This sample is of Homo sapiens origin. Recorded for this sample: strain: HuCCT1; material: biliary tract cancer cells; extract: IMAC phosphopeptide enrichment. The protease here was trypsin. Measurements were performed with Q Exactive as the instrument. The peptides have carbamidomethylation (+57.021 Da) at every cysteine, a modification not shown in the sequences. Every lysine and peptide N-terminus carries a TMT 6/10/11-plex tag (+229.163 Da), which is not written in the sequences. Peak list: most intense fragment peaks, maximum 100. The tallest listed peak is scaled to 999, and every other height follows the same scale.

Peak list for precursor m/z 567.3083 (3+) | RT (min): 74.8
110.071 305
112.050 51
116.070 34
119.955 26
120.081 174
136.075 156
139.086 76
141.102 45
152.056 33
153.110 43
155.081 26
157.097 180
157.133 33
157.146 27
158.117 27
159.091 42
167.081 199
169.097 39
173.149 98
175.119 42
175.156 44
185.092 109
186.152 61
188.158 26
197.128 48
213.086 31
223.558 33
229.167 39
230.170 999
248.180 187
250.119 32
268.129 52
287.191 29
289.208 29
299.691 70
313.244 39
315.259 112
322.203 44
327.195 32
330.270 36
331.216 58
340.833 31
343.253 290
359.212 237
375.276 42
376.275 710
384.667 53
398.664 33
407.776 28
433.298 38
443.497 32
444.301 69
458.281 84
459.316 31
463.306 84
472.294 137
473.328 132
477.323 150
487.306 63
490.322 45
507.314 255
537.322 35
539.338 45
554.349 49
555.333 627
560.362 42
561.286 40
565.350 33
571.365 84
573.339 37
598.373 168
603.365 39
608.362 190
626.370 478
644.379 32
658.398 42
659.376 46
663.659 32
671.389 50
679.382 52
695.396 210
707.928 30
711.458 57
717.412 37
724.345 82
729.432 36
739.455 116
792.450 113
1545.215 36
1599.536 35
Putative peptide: EIT[Phospho]ALAPSTMK
Conf.: firm, 99%
Modifications: phosphorylation on T3; Monoisotopic mass: 1698.9033 Da; Error: -0.1 ppm; Intensity explained: 47%; Bond coverage: 8 of 10; Observed mass: 1698.903 Da; Order not shown by the fragments: T3-A4, L5-A6
Fragment matches:
- cleaved tag, 230.170
- a1+, 331.216
- b1+, 359.212
- y1+, 376.275
- a2+, 444.301
- b2+, 472.294
- y2+, 507.314
- b3-H3PO4+, 555.333
- y3+, 608.362
- b4-H3PO4+, 626.370
- y4+, 695.396
- b4+, 724.345
- b5-H3PO4+, 739.455
- y5+, 792.450